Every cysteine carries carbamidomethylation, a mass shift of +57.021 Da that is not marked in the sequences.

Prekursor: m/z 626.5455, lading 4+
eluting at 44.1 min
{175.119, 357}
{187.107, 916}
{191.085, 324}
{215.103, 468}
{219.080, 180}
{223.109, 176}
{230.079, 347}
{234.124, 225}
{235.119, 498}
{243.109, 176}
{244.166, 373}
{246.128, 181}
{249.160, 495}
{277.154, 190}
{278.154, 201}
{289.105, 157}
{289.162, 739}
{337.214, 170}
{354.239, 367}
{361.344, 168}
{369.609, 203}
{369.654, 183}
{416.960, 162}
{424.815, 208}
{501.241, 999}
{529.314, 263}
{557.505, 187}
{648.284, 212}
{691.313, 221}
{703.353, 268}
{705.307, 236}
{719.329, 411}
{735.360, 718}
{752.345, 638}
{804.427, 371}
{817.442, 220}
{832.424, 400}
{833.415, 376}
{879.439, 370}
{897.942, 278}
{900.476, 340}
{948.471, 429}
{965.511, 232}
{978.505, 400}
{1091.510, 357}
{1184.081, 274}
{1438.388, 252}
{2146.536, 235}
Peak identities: y1 +R (175.119) | y3 +GG (289.162) | y5 +PD (501.241) | y7 +PH (735.360) | y11 (1091.510) | y17++ (897.942) | b2 +MS (219.080) | a2 (191.085) | internal-DGG (230.079) | internal-GAN (243.109)
Call: MSTGANFYIVGRDPAGMPHPDGGR
Match confidence: 0.90
PTMs: none; Chemical formula: C107H163N33O33S2; Monoisotopic mass: 2502.1532 Da; Explained intensity: 28%; Bond coverage: 7 of 23; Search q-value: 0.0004; Protein: Uncharacterized protein (RRG08_062073, A0AAE0ZI26); Neutral mass: 2502.153 Da; Stretches of unproven order: M1-S2, T3-F7, Y8-D13, P14-M17, P18-H19, P20-D21

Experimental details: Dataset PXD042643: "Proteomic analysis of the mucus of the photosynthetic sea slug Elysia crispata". The sample under study is from Elysia crispata. Experimental condition: material: mucus; time: adult. The digestion used trypsin. Instrument used: Q Exactive. Fragmentation used: HCD.